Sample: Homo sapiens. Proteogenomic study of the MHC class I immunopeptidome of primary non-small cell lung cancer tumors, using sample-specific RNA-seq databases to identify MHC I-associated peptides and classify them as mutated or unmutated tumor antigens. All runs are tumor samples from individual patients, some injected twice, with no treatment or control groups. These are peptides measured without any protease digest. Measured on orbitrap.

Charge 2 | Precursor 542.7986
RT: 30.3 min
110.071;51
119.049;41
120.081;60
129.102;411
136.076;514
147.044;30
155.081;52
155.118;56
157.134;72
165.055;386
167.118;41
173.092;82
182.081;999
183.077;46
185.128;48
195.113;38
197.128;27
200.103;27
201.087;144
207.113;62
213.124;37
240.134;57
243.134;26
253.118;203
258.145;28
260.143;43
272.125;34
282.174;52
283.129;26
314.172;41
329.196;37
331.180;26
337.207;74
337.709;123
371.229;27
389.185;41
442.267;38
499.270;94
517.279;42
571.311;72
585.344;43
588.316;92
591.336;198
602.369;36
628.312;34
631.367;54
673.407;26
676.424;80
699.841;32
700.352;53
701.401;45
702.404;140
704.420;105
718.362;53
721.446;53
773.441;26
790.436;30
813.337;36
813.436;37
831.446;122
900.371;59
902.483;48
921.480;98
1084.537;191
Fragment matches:
y1 +Y	182.081
y2 +A	253.118
b5	591.336
b6 +L	704.420
a6	676.424
imm. H	110.071
imm. Y	136.076
Putative peptide: VTRPHLQAY
Estimated probability: 0.95
PTMs: none | Theoretical neutral mass: 1083.5825 Da | Precursor mass error: +0.1 ppm | Share of listed intensity explained: 36% | Bonds covered: 4 of 8 | Source protein: Transmembrane protein 161A (TMEM161A, Q9NX61) | Location: 329-337 | Observed mass: 1083.583 Da | Order taken from the database: V1-H5